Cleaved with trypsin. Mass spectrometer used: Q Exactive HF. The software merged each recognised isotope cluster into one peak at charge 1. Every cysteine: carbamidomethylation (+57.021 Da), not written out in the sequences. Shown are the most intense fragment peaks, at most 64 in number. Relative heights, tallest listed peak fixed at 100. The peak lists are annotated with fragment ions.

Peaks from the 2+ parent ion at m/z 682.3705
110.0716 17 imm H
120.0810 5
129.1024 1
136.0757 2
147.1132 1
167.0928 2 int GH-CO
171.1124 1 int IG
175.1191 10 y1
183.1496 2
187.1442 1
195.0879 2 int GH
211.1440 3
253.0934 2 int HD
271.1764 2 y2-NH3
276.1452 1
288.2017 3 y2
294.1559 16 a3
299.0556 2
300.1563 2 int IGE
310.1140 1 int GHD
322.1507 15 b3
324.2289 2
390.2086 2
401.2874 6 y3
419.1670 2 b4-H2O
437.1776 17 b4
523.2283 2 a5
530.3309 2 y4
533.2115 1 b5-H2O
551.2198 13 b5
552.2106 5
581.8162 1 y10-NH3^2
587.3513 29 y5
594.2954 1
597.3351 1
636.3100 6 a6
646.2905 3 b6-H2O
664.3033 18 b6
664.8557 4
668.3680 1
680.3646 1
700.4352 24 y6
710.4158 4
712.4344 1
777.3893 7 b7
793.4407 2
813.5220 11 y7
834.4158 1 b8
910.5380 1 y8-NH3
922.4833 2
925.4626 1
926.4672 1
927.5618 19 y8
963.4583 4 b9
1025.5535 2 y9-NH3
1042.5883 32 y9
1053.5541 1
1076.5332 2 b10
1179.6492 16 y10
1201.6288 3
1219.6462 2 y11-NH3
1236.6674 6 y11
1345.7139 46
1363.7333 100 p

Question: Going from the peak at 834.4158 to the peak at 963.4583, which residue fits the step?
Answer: The gap amounts to 129.0425; the matching residue is glutamate (E) at residue mass 129.0426.

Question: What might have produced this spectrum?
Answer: [+27.9949]-VGHDNLIGEIIR (0.90)

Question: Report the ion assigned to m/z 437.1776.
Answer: Peak at m/z 437.1776, assigned b4: the first 4 residues (VGHD), charge 1+.

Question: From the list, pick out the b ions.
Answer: b3, b4, b5, b6, b7, b8, b9 and b10.